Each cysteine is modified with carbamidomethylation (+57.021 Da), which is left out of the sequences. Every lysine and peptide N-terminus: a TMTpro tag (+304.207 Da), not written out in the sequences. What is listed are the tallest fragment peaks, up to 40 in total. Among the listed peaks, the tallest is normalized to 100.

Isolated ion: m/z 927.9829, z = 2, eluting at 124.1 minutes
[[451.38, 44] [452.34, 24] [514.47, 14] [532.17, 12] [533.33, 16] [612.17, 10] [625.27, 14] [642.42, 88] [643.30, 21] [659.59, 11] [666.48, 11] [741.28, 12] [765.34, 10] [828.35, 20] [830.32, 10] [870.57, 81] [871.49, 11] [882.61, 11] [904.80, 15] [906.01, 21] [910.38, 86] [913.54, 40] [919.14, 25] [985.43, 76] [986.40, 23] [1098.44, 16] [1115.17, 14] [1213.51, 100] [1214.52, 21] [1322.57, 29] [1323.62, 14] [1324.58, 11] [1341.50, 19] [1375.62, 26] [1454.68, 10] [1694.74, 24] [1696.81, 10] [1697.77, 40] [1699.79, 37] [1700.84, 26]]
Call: FCEEDIDQILLR (prob. 99%)
Modified residues: only the fixed ones; Precursor mass error: -0.3 ppm; Intensity explained: 47%; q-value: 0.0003; Neutral mass: 1853.951 Da; Order not fixed by the main ion series: F1-C2, E4-D5, L10-R12
What each peak is:
* 514.47 = y4
* 612.17 = b2
* 625.27 = y5-NH3
* 642.42 = y5
* 643.30 = y5 isotope
* 741.28 = b3
* 870.57 = y7
* 871.49 = y7 isotope
* 919.14 = p-H2O^2+
* 985.43 = b5 or y8
* 1098.44 = b6
* 1213.51 = b7
* 1214.52 = b7 isotope
* 1341.50 = b8
* 1454.68 = b9

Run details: The sample derives from Homo sapiens. The enzyme used for digestion was trypsin. Acquisition: CID on Q Exactive HF. Fragments were measured at unit resolution, so match them within 0.5 m/z.